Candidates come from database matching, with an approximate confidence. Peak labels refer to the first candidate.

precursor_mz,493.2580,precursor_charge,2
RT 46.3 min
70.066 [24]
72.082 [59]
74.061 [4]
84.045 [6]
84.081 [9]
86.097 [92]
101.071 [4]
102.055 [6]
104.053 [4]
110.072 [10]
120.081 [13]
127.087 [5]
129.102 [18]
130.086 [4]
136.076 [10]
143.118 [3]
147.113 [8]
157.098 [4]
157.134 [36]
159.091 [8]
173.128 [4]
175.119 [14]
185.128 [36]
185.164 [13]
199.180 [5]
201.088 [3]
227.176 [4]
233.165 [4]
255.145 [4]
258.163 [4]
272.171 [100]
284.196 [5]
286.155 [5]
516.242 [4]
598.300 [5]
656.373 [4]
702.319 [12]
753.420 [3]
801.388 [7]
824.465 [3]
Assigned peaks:
mz,ion
175.119,y1 +R
272.171,y2 +P
516.242,y4 +ED
702.319,y5 +W
801.388,y6 +V
185.128,b2 +AL
284.196,b3 +V
255.145,y2-NH3
157.134,a2
286.155,internal VW
70.066,Imm-P
72.082,Imm-V
84.045,Imm-E-H2O
86.097,Imm-L/I
102.055,Imm-E
159.091,Imm-W
Rank 1: ALVWEDPR [near certain]
Mods: none
Chemical formula: C45H68N12O13
Theoretical neutral mass: 984.5029 Da
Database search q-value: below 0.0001
Source protein: Phosphoenolpyruvate carboxylase (ppc, Q1D3N4)
Residues: 684-691

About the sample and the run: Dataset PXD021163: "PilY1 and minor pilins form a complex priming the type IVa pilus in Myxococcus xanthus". The material is from Myxococcus xanthus DK 1622. Conditions of this sample: strain: DK1622 derivative. Enzyme used for proteolysis: trypsin. Tandem mass spectra were obtained on Q Exactive.